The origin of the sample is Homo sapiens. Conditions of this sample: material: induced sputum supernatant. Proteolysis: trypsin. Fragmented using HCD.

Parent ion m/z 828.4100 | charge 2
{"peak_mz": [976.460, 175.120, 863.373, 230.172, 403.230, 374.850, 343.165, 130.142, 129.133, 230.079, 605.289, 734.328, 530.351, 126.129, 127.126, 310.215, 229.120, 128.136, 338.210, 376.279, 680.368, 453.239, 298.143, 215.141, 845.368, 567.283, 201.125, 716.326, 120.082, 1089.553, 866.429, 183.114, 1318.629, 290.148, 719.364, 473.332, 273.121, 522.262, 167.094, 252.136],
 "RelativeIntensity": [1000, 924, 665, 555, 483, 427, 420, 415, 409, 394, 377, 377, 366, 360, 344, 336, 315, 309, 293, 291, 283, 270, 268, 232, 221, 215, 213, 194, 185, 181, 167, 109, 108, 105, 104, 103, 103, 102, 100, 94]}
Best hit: (pyro)-QLIDNILEESDIDR
ID confidence: firm
Modifications: cyclisation to pyroglutamate on the N-terminus | Chemical formula: C70H114N18O28 | Monoisotopic mass: 1654.8050 Da | Error: +0.3 ppm | Matched intensity: 60% | Bonds covered: 10 of 13 | Measured neutral mass: 1654.805 Da | Residues whose order the peaks leave open: Q1-I3, S10-D11
Fragment assignments: 175.120 (y1), 201.125 (internal ID-CO), 229.120 (internal ID), 230.079 (internal DN), 273.121 (y2-NH3), 290.148 (y2), 310.215 (a3), 338.210 (b3), 343.165 (internal IDN), 403.230 (y3), 453.239 (b4), 567.283 (b5), 605.289 (y5), 680.368 (b6), 716.326 (y6-H2O), 734.328 (y6), 845.368 (y7-H2O), 863.373 (y7), 976.460 (y8), 1089.553 (y9), 1318.629 (y11)